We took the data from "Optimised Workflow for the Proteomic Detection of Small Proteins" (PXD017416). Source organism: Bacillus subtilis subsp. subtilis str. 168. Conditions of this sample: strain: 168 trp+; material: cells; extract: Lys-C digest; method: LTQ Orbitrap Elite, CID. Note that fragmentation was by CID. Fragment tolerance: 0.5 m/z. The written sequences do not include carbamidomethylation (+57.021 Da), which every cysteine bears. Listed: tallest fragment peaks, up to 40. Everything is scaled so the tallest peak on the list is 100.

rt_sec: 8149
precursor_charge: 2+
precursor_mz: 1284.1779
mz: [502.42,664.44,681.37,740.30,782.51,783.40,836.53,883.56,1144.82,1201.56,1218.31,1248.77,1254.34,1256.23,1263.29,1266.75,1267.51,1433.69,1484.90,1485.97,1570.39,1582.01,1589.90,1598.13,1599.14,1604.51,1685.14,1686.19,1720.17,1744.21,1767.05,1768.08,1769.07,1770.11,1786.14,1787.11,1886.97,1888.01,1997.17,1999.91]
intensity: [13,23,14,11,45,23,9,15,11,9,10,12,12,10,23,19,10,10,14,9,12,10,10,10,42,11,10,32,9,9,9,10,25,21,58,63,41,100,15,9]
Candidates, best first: {"[+43.0058]-KVLAIIPSNGERYLSTPLYQFD": 0.20, "K[+43.0058]VLAIIPSNGERYLSTPLYQFD": 0.20, "anything else": 0.60}
These differ only in where the modification sits.
Observed mass: 2566.341 Da
Peak labels (first sequence): b6-NH3 at 664.44; y6 at 782.51; y6 iso1 at 783.40; y7 at 883.56; b13 at 1484.90; b13 iso1 at 1485.97; b14 at 1598.13; b15 at 1685.14; b16-NH3 at 1769.07; b16-NH3 iso1 at 1770.11; b16 at 1786.14; b16 iso1 at 1787.11; y16 at 1886.97